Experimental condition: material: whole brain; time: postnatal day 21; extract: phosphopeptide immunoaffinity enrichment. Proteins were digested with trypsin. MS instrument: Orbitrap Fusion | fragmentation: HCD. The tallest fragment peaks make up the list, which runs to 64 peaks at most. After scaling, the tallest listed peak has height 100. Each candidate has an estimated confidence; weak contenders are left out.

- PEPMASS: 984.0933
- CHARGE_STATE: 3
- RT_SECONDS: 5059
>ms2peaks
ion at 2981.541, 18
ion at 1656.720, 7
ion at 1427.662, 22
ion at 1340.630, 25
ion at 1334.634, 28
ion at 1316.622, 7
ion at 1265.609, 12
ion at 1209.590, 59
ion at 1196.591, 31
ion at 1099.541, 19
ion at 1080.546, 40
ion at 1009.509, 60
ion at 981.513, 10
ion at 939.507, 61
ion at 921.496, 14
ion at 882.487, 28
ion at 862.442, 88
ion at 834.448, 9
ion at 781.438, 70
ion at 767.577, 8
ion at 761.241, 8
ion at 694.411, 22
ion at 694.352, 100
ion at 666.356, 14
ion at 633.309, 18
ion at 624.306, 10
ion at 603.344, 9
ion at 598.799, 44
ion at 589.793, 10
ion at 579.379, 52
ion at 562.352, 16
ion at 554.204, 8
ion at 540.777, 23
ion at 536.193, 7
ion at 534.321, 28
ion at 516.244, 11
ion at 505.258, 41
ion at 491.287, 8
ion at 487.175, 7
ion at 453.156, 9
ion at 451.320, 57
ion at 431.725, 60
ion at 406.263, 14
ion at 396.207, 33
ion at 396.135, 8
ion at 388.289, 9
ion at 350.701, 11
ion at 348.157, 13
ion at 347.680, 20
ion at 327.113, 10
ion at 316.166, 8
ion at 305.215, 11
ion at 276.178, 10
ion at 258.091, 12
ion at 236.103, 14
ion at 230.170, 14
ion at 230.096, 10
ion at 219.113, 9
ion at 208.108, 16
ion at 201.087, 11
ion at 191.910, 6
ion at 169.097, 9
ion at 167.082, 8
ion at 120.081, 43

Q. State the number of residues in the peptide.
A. Its length is 20 residues.

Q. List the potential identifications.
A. (tmtpro)-TQC(cam)PAFAEMSC(cam)S(ph)PC(cam)GTSDQK(tmtpro)
Certainty: firm

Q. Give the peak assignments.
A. 451.32 = y1; 579.38 = y2; 694.41 = y3; 781.44 = y4; 882.49 = y5; 939.51 = y6; 1099.54 = y7; 1196.59 = y8; 598.80 = y8 2+; 406.26 = b1; 534.32 = b2; 694.35 = b3; 862.44 = b5; 1009.51 = b6; 1080.55 = b7; 1209.59 = b8; 1340.63 = b9; 1427.66 = b10; 562.35 = y2-NH3; 921.50 = y6-H2O; 589.79 = y8-H2O 2+; 1265.61 = y9-H3PO4; 633.31 = y9-H3PO4 2+; 1656.72 = b12-H3PO4; 666.36 = a3; 834.45 = a5; 981.51 = a6; 169.10 = int(PA); 201.09 = int(AE); 219.11 = int(AF); 230.10 = int(C(cam)P-CO); 258.09 = int(C(cam)P); 316.17 = int(PAF); 348.16 = int(FAE); 516.24 = int(PAFAE); 120.08 = F immonium; 305.22 = intact tag

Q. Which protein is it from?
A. HECT domain E3 ubiquitin protein ligase 4 (Hectd4, E9Q2E4), residues 1017 to 1036.